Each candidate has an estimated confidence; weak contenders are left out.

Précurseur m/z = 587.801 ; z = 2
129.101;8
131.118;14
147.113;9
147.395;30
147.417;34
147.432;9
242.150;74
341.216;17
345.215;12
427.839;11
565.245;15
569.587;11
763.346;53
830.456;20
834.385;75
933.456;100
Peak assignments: 147.113 y1; 565.245 y5; 763.346 y7; 834.385 y8; 933.456 y9; 242.150 b2; 341.216 b3; 129.101 y1-H2O
Peptide matches:
- LQVAPTN(deam)SSEK	90%
Modified residues: deamidation on N7; Formula: C49H83N13O20; Explained intensity: 71%; Bonds covered: 5 of 10; Precursor neutral mass: 1173.587 Da; Stretches of unproven order: L1-Q2, P5-T6, N7-E10

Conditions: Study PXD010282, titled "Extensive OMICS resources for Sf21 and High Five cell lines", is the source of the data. Organisms in this study: Spodoptera frugiperda and Trichoplusia ni. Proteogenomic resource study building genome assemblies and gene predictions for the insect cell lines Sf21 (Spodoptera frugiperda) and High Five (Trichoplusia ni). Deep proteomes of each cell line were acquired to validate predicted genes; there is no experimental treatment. Sample conditions: strain: High Five; material: cells; extract: tryptic peptides, high pH reversed-phase prefractionated; method: MaxQuant Andromeda peak list, HCD FTMS. The protease used was trypsin. These are deconvoluted peaks, so an ion of higher charge, the precursor included, can appear at its 1+ m/z.